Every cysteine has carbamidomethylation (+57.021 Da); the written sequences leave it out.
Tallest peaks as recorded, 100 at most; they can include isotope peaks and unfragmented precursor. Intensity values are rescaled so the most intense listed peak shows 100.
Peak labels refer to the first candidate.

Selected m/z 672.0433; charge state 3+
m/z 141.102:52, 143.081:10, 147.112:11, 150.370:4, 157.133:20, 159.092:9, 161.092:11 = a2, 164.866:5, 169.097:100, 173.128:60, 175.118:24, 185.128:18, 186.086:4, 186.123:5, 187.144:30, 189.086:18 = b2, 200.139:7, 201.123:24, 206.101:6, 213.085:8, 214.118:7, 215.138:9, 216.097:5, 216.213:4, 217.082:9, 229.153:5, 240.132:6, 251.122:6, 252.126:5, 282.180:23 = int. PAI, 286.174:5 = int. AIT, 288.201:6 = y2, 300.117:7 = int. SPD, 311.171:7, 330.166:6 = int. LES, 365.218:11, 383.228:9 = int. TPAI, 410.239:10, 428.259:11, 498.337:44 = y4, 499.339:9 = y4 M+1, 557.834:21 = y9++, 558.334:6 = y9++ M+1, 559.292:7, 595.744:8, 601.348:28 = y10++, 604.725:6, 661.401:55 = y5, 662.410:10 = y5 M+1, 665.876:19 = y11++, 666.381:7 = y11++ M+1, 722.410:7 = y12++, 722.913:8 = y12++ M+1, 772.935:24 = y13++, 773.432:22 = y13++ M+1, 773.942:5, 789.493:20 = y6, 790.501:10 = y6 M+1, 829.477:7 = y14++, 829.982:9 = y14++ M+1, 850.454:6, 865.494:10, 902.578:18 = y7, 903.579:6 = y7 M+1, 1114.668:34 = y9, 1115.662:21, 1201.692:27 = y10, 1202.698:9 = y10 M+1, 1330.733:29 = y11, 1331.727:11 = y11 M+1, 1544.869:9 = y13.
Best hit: STPAITLESPDIKYPLRL (confidence 99%)
PTMs: none
Monoisotopic mass: 2013.1146 Da
Precursor error: -3.3 ppm
Backbone bonds with an ion: 12 of 17
Taxon: Homo sapiens
Residues the ladder does not order: S1-T2, P3-A4, P10-D11, P15-L16, R17-L18

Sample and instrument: Sample origin: Homo sapiens. Experimental condition: clinical group: rheumatoid arthritis; material: CD19+ B cells; treatment: tocilizumab; time: 4 months; method: LC-MS/MS Q Exactive. Fragmentation = HCD.